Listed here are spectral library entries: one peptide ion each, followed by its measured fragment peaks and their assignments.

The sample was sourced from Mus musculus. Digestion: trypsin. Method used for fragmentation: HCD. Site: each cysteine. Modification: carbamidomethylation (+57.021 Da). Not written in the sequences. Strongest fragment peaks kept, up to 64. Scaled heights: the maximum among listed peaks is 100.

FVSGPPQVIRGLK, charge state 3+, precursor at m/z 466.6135
[101.072, 3.1] = imm Q
[101.177, 1.4]
[102.056, 1.3]
[103.055, 3.3]
[110.072, 5.9]
[115.087, 1.7]
[117.066, 1.1] = internal SG-CO
[120.081, 100.0] = imm F
[126.055, 1.2]
[127.087, 7.1] = internal GP-CO
[129.103, 10.4] = y1-H2O
[130.087, 7.4] = y1-NH3
[136.076, 5.0]
[141.103, 1.3]
[143.118, 1.4]
[145.061, 2.0] = internal SG
[146.097, 1.2]
[147.113, 8.8] = y1
[155.082, 5.2] = internal GP
[159.092, 1.2]
[183.113, 1.3]
[187.108, 3.6] = internal VS
[195.113, 2.4] = internal PP
[200.104, 1.3]
[201.124, 1.6]
[212.140, 1.2]
[219.150, 44.8] = a2
[224.104, 1.7] = internal SGP-H2O
[226.119, 5.2] = internal PQ
[235.120, 1.7]
[237.124, 3.8]
[242.114, 3.6] = internal SGP
[247.145, 6.4] = b2
[258.146, 2.3]
[259.181, 2.2]
[283.144, 1.5]
[317.219, 2.1] = y3
[323.172, 2.4] = internal PPQ
[325.188, 1.6] = internal PQV
[369.226, 1.4]
[391.748, 1.3]
[398.758, 1.2] = y7-NH3 2+
[438.277, 2.3]
[440.275, 5.1]
[445.278, 1.5]
[455.796, 15.6] = y8 2+
[473.319, 3.3] = y4
[495.318, 1.6]
[495.809, 2.4] = y9-NH3 2+
[504.323, 23.5] = y9 2+
[506.284, 3.9]
[532.834, 2.4] = y10 2+
[557.378, 1.6]
[576.349, 5.2] = y11 2+
[586.405, 6.2] = y5
[594.374, 1.9] = internal PQVIR
[685.476, 8.3] = y6
[782.489, 6.9]
[796.509, 2.9] = y7-NH3
[813.532, 8.8] = y7
[892.577, 1.3]
[893.562, 4.3] = y8-NH3
[910.585, 40.8] = y8
[977.592, 2.2]
Probability: 99%

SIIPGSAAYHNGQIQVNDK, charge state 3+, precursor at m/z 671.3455
[101.072, 7.5] = imm Q
[110.072, 22.2] = imm H
[120.081, 6.6]
[127.087, 4.3] = internal PG-CO
[129.103, 24.2] = y1-H2O
[130.065, 4.4]
[130.087, 15.4] = y1-NH3
[136.076, 11.5] = imm Y
[147.113, 23.0] = y1
[155.082, 10.6] = internal PG
[159.092, 3.5]
[173.129, 100.0] = a2
[185.093, 3.9]
[185.165, 4.2]
[201.124, 65.7] = b2
[204.134, 4.9]
[216.098, 3.8] = internal GSA
[224.103, 5.6] = internal PGS-H2O
[226.119, 5.5]
[242.114, 7.9] = internal PGS
[242.150, 5.3] = internal QI
[244.130, 2.4] = y2-H2O
[248.160, 4.2]
[262.140, 14.2] = y2
[295.140, 5.5]
[301.130, 4.4] = internal YH
[301.187, 19.2]
[313.152, 7.8] = internal PGSA
[313.188, 4.2]
[314.207, 4.6] = b3
[356.193, 5.8]
[359.156, 8.1] = y3-NH3
[366.178, 5.7]
[376.183, 26.0] = y3
[384.188, 10.0] = internal PGSAA
[399.680, 2.4]
[475.252, 14.2] = y4
[492.220, 8.2]
[519.257, 7.5]
[547.251, 7.2] = internal PGSAAY
[548.760, 4.0]
[557.276, 3.7]
[561.273, 4.4]
[566.944, 4.7] = y16 3+
[576.794, 7.0] = y10 2+
[586.285, 8.2] = y5-NH3
[587.254, 3.3]
[603.309, 8.9] = y5
[612.791, 4.2]
[684.306, 7.3]
[716.394, 6.4] = y6
[792.877, 4.7] = y15-NH3 2+
[801.389, 8.7] = y15 2+
[849.913, 17.5] = y16 2+
[855.373, 4.4]
[901.472, 10.1] = y8
[983.434, 8.3]
[1015.521, 13.7] = y9
[1096.516, 10.5]
[1135.548, 3.8] = y10-NH3
[1152.575, 12.7] = y10
[1224.574, 6.2]
[1315.635, 5.1] = y11
[1323.636, 4.1]
Probability: 99%

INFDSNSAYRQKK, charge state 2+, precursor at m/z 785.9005
[101.071, 7.7] = imm Q
[120.081, 38.4] = imm F
[129.102, 34.2] = y1-H2O
[130.086, 17.3] = y1-NH3
[134.352, 4.0]
[141.102, 4.9]
[147.113, 28.3] = y1
[165.320, 3.3]
[183.113, 28.0]
[183.149, 3.6]
[200.139, 13.9] = a2
[211.108, 23.4] = b2-NH3
[217.097, 9.9]
[228.134, 100.0] = b2
[234.124, 28.1] = internal NF-CO
[235.108, 8.7] = internal AY
[240.134, 4.8]
[245.092, 9.2]
[257.197, 3.7] = y2-H2O
[262.118, 15.6] = internal NF
[263.102, 4.5] = internal FD
[275.208, 4.1] = y2
[289.114, 3.3] = internal SNS
[330.181, 3.9]
[358.175, 3.4] = b3-NH3
[360.119, 3.6]
[375.202, 7.6] = b3
[377.146, 11.0] = internal NFD
[401.216, 3.4]
[413.262, 3.2] = internal RQK
[541.290, 9.6] = y9 2+
[542.337, 3.2] = y4-NH3
[559.368, 8.6] = y4
[576.327, 8.1] = internal YRQK
[647.361, 11.5]
[663.335, 3.2] = y11-H2O 2+
[665.314, 3.1]
[672.336, 14.7] = y11 2+
[700.399, 16.9]
[705.404, 4.4] = y5-NH3
[720.848, 3.6] = y12-NH3 2+
[722.430, 18.0] = y5
[729.360, 22.8] = y12 2+
[734.394, 5.0]
[734.841, 3.4]
[777.386, 4.1] = p-NH3 2+
[793.466, 17.4] = y6
[848.434, 4.5]
[863.473, 3.4] = y7-NH3
[866.446, 3.4]
[880.500, 24.5] = y7
[886.483, 6.8]
[935.467, 13.3]
[953.474, 8.7]
[994.540, 14.3] = y8
[1050.493, 3.5]
[1064.545, 8.9] = y9-NH3
[1068.500, 4.6]
[1081.573, 30.1] = y9
[1196.606, 21.9] = y10
[1197.584, 3.3]
[1311.612, 3.5]
[1343.671, 20.0] = y11
[1468.678, 3.4]
Probability: 99%

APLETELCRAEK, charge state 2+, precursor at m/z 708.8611
[101.071, 43.8]
[102.056, 7.6] = imm E
[110.072, 13.6]
[120.081, 28.7]
[129.066, 5.0]
[129.102, 55.6] = y1-H2O
[130.086, 23.4] = y1-NH3
[131.118, 38.4]
[136.076, 5.2]
[141.102, 57.6] = a2
[143.118, 13.2]
[147.113, 40.8] = y1
[155.081, 5.3]
[169.097, 64.8] = b2
[171.112, 9.6]
[183.149, 50.9]
[186.124, 11.6]
[199.107, 8.4]
[200.139, 8.5]
[204.134, 21.9]
[211.144, 27.0]
[215.085, 10.2]
[225.123, 19.8]
[228.134, 14.4]
[240.134, 5.3]
[242.150, 49.8]
[243.079, 12.9]
[243.109, 5.1]
[248.139, 20.3]
[256.202, 5.3]
[264.170, 5.3] = b3-H2O
[276.134, 8.8]
[282.180, 17.5] = b3
[301.187, 100.0]
[339.166, 12.5]
[340.186, 21.1] = internal PLE
[356.193, 35.5]
[370.208, 8.6]
[371.137, 27.1]
[411.238, 5.0]
[412.219, 19.2]
[442.175, 13.8]
[469.276, 18.2]
[503.752, 12.3] = y8 2+
[504.285, 8.6]
[542.327, 8.8]
[568.272, 8.8] = y9 2+
[580.308, 15.8]
[597.332, 5.1]
[653.361, 8.3]
[663.322, 11.7] = y5
[670.387, 8.6]
[673.342, 23.6] = y11 2+
[714.425, 21.3]
[776.407, 25.2] = y6
[786.462, 5.3]
[878.401, 12.0]
[897.513, 24.8]
[905.449, 23.5] = y7
[974.540, 7.6]
[1006.497, 45.7] = y8
[1117.527, 9.9] = y9-H2O
[1135.539, 40.4] = y9
[1248.621, 14.9] = y10
Probability: 99%

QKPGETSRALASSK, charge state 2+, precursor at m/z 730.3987
[101.071, 4.1] = a1
[101.108, 1.5] = imm K
[127.087, 1.1] = internal PG-CO
[128.082, 3.0]
[129.102, 100.0] = y1-H2O
[130.087, 5.4] = y1-NH3
[133.733, 1.8]
[133.739, 2.9]
[139.087, 2.9]
[147.113, 8.6] = y1
[155.082, 2.7] = internal PG
[195.113, 1.8]
[212.140, 1.2]
[216.135, 3.2] = y2-H2O
[222.124, 11.9]
[234.145, 8.0] = y2
[239.151, 82.8] = b2-H2O
[240.135, 39.1] = b2-NH3
[254.150, 3.0]
[257.161, 1.2] = b2
[284.125, 4.3] = internal PGE
[303.167, 1.2] = y3-H2O
[321.177, 7.8] = y3
[374.203, 1.1] = y4-H2O
[385.172, 1.5] = internal PGET
[392.214, 4.7] = y4
[442.236, 1.2]
[512.283, 1.1]
[553.794, 1.9] = y11 2+
[576.335, 1.8] = y6
[593.315, 3.8] = y12-H2O 2+
[602.321, 31.0] = y12 2+
[602.361, 2.1]
[611.277, 1.1]
[628.305, 2.5] = internal PGETSR
[657.349, 1.7] = b13 2+
[666.370, 3.4] = y13 2+
[682.317, 1.3]
[712.879, 2.0]
[713.439, 1.1]
[721.393, 6.8] = p-H2O 2+
[721.885, 12.1] = p-NH3 2+
[784.433, 1.4]
[792.422, 1.7]
[812.428, 2.9]
[819.469, 2.8] = y8
[855.469, 1.7]
[883.465, 4.5]
[920.517, 8.8] = y9
[952.488, 1.3]
[970.497, 3.3]
[978.487, 1.4]
[1039.515, 1.7]
[1049.560, 2.2] = y10
[1051.555, 1.4] = b10-NH3
[1057.530, 2.9]
[1075.539, 15.8]
[1094.596, 1.4]
[1106.582, 6.4] = y11
[1122.597, 1.6] = b11-NH3
[1159.613, 1.1]
[1185.625, 6.7] = y12-H2O
[1186.611, 4.8] = y12-NH3
[1203.635, 71.4] = y12
Probability: 99%

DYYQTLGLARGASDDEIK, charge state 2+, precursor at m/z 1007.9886
[101.071, 4.5] = imm Q
[110.072, 2.9]
[129.103, 43.3] = y1-H2O
[130.086, 38.8] = y1-NH3
[131.562, 2.9]
[136.076, 100.0] = imm Y
[147.113, 75.7] = y1
[181.097, 6.2]
[201.124, 12.5]
[213.087, 4.5]
[215.140, 4.2] = internal TL
[229.119, 13.3]
[230.113, 6.4] = internal QT
[245.077, 3.0] = internal DE
[251.103, 61.9] = a2
[255.654, 2.9]
[260.197, 39.4] = y2
[265.119, 3.8]
[274.103, 6.5] = internal ASD
[279.097, 42.1] = b2
[292.129, 32.9] = internal YQ
[299.139, 4.9] = internal YY-CO
[318.093, 3.3] = internal SDD
[327.133, 5.8] = internal YY
[358.161, 19.5] = internal DEI
[371.229, 9.7] = y3-H2O
[375.166, 6.0]
[375.223, 5.7]
[389.241, 3.5] = y3
[442.161, 12.8] = b3
[459.188, 4.4]
[480.890, 3.0]
[488.307, 3.8]
[493.231, 3.4]
[504.266, 14.5] = y4
[556.234, 3.1]
[630.251, 3.2]
[634.306, 3.5]
[651.374, 4.1]
[653.256, 10.8] = b5-H2O
[671.266, 10.6] = b5
[673.294, 2.9]
[834.384, 4.4] = y8
[843.394, 13.0]
[869.442, 14.2]
[927.255, 3.3]
[950.977, 3.0]
[952.426, 3.4]
[956.484, 4.1]
[972.435, 16.2]
[990.488, 4.4] = y9
[1057.526, 11.2]
[1061.521, 3.8] = y10
[1085.523, 6.5]
[1186.575, 5.1]
[1231.628, 32.4] = y12
[1344.706, 14.1] = y13
[1445.750, 16.1] = y14
[1454.264, 3.2]
[1511.696, 14.4] = b14
[1550.592, 3.3]
[1626.726, 17.0] = b15
[1727.816, 3.6]
[1755.776, 19.5] = b16
Probability: 99%